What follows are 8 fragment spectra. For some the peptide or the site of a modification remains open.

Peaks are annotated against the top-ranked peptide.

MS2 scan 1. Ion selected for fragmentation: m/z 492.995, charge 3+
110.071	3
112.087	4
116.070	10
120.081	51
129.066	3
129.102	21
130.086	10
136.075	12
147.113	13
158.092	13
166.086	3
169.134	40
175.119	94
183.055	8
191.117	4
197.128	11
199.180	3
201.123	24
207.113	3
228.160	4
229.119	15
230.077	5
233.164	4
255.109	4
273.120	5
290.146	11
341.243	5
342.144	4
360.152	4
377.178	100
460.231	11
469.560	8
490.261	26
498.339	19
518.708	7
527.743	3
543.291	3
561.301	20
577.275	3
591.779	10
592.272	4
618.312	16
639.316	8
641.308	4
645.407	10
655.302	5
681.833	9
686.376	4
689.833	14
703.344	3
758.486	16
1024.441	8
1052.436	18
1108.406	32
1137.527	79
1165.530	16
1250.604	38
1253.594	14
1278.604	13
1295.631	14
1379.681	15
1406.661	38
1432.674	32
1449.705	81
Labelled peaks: nothing assigned
Shortlist: no peptide assigned

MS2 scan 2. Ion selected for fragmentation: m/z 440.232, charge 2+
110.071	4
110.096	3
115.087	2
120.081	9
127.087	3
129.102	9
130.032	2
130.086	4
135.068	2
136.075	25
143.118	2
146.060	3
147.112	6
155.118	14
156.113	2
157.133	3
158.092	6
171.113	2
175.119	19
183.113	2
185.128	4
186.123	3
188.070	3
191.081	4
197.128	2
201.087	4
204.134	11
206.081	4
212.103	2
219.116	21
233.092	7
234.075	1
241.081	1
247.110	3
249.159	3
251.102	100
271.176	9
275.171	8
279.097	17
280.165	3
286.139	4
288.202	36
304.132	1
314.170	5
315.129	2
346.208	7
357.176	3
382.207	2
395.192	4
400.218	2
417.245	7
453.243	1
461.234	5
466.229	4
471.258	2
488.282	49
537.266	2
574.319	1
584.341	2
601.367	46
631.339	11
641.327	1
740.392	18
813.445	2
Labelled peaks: 175.119 -> y1+; 288.202 -> y2+; 417.245 -> y3+; 488.282 -> y4+; 601.367 -> y5+; 279.097 -> b2+; 158.092 -> y1-NH3+; 271.176 -> y2-NH3+; 400.218 -> y3-NH3+; 471.258 -> y4-NH3+; 584.341 -> y5-NH3+; 251.102 -> a2+; 157.133 -> int. IA-CO; 185.128 -> int. IA; 201.087 -> int. AE; 314.170 -> int. IAE; 136.075 -> imm Y
Shortlist:
1. DYIAELR 0.90
Residues whose order the peaks leave open: D1-Y2

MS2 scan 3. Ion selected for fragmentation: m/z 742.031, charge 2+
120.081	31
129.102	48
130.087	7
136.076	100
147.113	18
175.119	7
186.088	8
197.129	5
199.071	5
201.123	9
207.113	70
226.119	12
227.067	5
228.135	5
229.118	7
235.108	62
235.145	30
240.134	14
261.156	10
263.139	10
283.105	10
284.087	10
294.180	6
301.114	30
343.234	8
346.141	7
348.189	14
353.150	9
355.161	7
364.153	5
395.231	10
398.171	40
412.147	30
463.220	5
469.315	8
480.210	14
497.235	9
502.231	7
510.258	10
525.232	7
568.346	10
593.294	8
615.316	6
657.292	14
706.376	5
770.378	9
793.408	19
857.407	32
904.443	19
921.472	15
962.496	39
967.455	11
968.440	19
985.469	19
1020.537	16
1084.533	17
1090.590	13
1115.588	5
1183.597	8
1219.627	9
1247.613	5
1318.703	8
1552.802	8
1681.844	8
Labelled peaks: nothing assigned
Shortlist: no confident match

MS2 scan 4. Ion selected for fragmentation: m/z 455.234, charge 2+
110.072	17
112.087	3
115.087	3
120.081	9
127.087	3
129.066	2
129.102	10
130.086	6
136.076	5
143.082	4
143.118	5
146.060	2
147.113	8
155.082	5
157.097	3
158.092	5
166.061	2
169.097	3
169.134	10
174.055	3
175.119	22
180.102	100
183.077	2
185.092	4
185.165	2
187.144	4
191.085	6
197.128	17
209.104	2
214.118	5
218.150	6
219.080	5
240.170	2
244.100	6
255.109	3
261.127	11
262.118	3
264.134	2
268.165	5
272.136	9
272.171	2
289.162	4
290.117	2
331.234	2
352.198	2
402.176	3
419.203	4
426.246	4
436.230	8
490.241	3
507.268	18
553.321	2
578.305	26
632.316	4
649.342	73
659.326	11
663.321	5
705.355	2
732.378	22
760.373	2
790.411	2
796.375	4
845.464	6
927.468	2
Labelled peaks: 175.119 -> y1+; 289.162 -> y2+; 436.230 -> y3+; 507.268 -> y4+; 578.305 -> y5+; 649.342 -> y6+; 796.375 -> y7+; 261.127 -> b2+; 158.092 -> y1-NH3+; 272.136 -> y2-NH3+; 419.203 -> y3-NH3+; 490.241 -> y4-NH3+; 632.316 -> y6-NH3+; 732.378 -> y7-CH4SO+; 197.128 -> b2-CH4SO+; 268.165 -> b3-CH4SO+; 214.118 -> int. AAA; 290.117 -> int. M[+15.9949]AA; 112.087 -> imm R-NH3; 120.081 -> imm F
Shortlist:
1. LM[+15.9949]AAAFNR 0.99
Residues whose order the peaks leave open: none

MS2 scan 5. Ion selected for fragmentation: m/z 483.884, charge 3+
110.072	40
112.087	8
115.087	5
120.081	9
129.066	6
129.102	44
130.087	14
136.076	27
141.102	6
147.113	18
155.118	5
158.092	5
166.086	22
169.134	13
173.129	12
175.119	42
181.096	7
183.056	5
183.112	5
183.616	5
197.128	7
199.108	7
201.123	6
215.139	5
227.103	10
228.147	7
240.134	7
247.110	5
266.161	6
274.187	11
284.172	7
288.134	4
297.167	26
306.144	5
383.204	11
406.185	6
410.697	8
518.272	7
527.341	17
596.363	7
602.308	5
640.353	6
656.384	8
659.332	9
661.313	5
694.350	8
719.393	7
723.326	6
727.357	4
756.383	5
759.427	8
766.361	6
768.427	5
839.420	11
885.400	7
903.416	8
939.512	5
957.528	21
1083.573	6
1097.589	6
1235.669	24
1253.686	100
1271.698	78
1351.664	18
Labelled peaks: nothing assigned
Shortlist: none found

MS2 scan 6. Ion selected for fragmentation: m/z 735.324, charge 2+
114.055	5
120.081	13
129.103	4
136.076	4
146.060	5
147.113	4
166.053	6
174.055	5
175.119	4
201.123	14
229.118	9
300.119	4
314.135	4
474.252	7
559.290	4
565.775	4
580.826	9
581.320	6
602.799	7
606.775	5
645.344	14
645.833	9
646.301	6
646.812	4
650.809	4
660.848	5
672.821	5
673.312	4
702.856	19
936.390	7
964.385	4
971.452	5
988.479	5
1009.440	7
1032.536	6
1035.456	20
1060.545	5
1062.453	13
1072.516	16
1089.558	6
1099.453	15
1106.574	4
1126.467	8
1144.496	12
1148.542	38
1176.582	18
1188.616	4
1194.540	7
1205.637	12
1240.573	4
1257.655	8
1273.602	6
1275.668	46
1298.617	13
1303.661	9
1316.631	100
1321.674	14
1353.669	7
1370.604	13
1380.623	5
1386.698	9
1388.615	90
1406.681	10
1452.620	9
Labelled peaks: nothing assigned
Shortlist: no peptide assigned

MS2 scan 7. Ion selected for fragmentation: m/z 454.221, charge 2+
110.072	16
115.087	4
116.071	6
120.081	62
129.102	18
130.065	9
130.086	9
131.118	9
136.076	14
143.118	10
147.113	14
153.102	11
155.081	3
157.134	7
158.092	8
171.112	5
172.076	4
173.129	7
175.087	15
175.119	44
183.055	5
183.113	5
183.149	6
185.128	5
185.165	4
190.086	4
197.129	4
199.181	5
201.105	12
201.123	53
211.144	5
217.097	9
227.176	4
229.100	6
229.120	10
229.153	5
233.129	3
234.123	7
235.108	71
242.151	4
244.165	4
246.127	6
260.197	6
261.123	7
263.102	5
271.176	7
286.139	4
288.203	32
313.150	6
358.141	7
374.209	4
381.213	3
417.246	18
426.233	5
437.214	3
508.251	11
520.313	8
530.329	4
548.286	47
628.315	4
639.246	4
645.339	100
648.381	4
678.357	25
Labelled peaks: 175.119 -> y1+; 288.203 -> y2+; 417.246 -> y3+; 548.286 -> y4+; 645.339 -> y5+; 263.102 -> b2+; 158.092 -> y1-NH3+; 271.176 -> y2-NH3+; 628.315 -> y5-NH3+; 235.108 -> a2+; 201.105 -> int. PM-CO; 229.100 -> int. PM; 358.141 -> int. PME; 120.081 -> imm F
Shortlist:
1. DFPMELR 0.90
Residues whose order the peaks leave open: D1-F2

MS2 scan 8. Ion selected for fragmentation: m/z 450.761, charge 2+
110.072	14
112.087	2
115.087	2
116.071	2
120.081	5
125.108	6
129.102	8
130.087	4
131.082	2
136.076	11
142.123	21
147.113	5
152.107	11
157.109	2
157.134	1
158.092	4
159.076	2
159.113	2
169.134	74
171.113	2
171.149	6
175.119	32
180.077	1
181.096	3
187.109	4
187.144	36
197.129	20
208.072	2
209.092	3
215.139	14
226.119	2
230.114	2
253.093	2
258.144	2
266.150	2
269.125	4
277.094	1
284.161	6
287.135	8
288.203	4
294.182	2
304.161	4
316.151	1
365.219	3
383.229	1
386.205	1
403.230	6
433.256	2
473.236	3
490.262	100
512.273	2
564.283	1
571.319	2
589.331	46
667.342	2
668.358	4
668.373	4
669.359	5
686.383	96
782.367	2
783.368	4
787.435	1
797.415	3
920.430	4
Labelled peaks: 175.119 -> y1+; 304.161 -> y2+; 403.230 -> y3+; 490.262 -> y4+; 589.331 -> y5+; 686.383 -> y6+; 787.435 -> y7+; 215.139 -> b2+; 157.109 -> y1-H2O+; 158.092 -> y1-NH3+; 287.135 -> y2-NH3+; 386.205 -> y3-NH3+; 473.236 -> y4-NH3+; 571.319 -> y5-H2O+; 668.373 -> y6-H2O+; 669.359 -> y6-NH3+; 197.129 -> b2-H2O+; 294.182 -> b3-H2O+; 187.144 -> a2+; 159.113 -> int. VS-CO; 187.109 -> int. VS; 266.150 -> int. PVS-H2O; 284.161 -> int. PVS; 316.151 -> int. SVE; 383.229 -> int. PVSV; 512.273 -> int. PVSVE; 112.087 -> imm R-NH3
Shortlist:
1. LTPVSVER 0.99
Residues whose order the peaks leave open: none

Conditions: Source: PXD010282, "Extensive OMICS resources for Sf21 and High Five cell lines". The study covers Spodoptera frugiperda and Trichoplusia ni. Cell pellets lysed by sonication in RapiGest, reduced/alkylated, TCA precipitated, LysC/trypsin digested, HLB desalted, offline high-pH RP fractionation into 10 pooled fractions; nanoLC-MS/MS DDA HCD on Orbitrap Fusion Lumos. For digestion, trypsin was used. Fragments with a clear isotope pattern were recalculated as singly charged ions.